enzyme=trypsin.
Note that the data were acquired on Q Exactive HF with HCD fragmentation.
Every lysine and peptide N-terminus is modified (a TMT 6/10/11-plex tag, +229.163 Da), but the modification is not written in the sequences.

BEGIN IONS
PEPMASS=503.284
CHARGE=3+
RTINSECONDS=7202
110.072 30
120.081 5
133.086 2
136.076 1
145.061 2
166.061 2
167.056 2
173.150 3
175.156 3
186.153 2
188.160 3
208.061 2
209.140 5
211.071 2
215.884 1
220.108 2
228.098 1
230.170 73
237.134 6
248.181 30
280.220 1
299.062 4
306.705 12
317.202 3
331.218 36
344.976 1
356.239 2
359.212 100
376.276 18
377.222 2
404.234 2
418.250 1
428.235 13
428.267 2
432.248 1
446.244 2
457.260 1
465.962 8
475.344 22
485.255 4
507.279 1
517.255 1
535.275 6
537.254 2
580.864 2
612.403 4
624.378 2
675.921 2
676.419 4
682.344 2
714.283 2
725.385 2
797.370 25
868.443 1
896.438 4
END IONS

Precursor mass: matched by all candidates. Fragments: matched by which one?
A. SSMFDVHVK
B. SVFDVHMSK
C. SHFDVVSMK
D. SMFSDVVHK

Option: A; peptide: SSMFDVHVK.

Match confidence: 99%
Assignments: tag ion 230.170; immonium H 110.072; b5 797.370; y2 475.344; y1 376.276; y3++ 306.705; b3 535.275; immonium F 120.081; y3 612.403; b6 896.438; b1 317.202; b4 682.344; b2 404.234; y4++ 356.239; a3 507.279; a6 868.443; b7++ 517.255